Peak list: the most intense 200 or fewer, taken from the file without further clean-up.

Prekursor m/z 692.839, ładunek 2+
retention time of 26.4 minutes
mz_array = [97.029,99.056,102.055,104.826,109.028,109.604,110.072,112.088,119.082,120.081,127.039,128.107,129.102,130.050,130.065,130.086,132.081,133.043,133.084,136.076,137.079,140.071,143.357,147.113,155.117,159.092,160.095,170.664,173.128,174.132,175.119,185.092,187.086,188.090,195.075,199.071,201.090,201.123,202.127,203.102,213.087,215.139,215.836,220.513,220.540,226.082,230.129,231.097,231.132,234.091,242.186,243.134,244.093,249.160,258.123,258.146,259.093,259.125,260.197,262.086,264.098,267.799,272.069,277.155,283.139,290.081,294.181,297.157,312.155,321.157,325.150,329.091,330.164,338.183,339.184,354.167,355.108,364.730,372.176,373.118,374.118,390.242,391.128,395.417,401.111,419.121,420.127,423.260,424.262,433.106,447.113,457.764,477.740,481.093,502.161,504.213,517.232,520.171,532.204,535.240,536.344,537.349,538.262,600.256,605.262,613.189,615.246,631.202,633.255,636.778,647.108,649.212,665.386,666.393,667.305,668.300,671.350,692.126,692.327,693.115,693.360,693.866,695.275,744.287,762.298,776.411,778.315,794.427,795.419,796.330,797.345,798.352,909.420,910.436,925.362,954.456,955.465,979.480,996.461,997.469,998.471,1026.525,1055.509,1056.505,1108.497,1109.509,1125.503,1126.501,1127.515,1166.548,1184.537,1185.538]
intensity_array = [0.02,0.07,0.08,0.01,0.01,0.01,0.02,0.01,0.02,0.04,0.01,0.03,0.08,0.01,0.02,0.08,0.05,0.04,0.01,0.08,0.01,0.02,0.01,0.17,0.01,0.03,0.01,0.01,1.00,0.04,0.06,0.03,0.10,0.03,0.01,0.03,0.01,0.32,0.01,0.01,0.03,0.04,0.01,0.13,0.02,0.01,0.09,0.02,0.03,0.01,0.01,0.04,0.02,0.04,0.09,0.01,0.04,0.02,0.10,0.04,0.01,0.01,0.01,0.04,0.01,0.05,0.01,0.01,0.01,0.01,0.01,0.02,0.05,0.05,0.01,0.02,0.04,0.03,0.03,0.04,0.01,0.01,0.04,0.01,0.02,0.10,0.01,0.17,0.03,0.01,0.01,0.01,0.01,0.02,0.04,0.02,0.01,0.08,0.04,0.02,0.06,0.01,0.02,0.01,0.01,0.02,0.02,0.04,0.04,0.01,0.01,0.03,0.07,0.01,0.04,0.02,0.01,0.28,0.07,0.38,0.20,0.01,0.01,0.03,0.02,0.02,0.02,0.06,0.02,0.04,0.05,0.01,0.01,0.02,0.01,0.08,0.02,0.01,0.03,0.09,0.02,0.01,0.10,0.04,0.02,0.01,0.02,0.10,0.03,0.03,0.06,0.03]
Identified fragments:
147.113	y1
260.197	y2
423.260	y3
536.344	y4
665.386	y5
794.427	y6
954.456	y7
1055.509	y8
201.123	b2
330.164	b3
129.102	y1-H2O
130.086	y1-NH3
242.186	y2-H2O
776.411	y6-H2O
1166.548	y9-H2O
312.155	b3-H2O
173.128	a2
203.102	int. ET-CO
213.087	int. ET-H2O
215.139	int. LE-CO
231.097	int. ET
234.091	int. TC[Carbamidomethyl]-CO
243.134	int. LE
249.160	int. IY-CO
259.093	int. EE
262.086	int. TC[Carbamidomethyl]
272.069	int. C[Carbamidomethyl]E-H2O
277.155	int. IY
290.081	int. C[Carbamidomethyl]E
354.167	int. EEI-H2O
372.176	int. EEI
373.118	int. ETC[Carbamidomethyl]-H2O
391.128	int. ETC[Carbamidomethyl]
401.111	int. C[Carbamidomethyl]EE-H2O
419.121	int. C[Carbamidomethyl]EE
504.213	int. LETC[Carbamidomethyl]
520.171	int. ETC[Carbamidomethyl]E
532.204	int. C[Carbamidomethyl]EEI
535.240	int. EEIY
102.055	E immonium
133.043	C(cam) immonium
136.076	Y immonium
137.079	Y immonium isotope
174.132	a2 isotope
202.127	b2 isotope
374.118	int. ETC[Carbamidomethyl]-H2O isotope
420.127	int. C[Carbamidomethyl]EE isotope
424.262	y3 isotope
537.349	y4 isotope
666.393	y5 isotope
955.465	y7 isotope
1056.505	y8 isotope
Potential peptides:
* SLETC[Carbamidomethyl]EEIYLK: 99%
Modified residues: carbamidomethylation on C5
Formula: C60H97N13O22S
Calculated monoisotopic mass: 1383.6592 Da
Explained intensity: 51%
Cleavages seen: 9 of 10
Observed mass: 1383.663 Da

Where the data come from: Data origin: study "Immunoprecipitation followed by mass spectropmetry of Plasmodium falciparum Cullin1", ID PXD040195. Sample species: Plasmodium falciparum 3D7. Sample conditions: material: parasite lysate (asexual erythrocytic stages); genotype: GFP-expressing control; treatment: GFP-Trap immunoprecipitation; time: asynchronous culture; medium: RPMI 1640-albumax with human erythrocytes; extract: GFP-Trap eluate, in-gel tryptic digest. Enzymatic digestion was performed using trypsin. Setup: Q Exactive HF, HCD.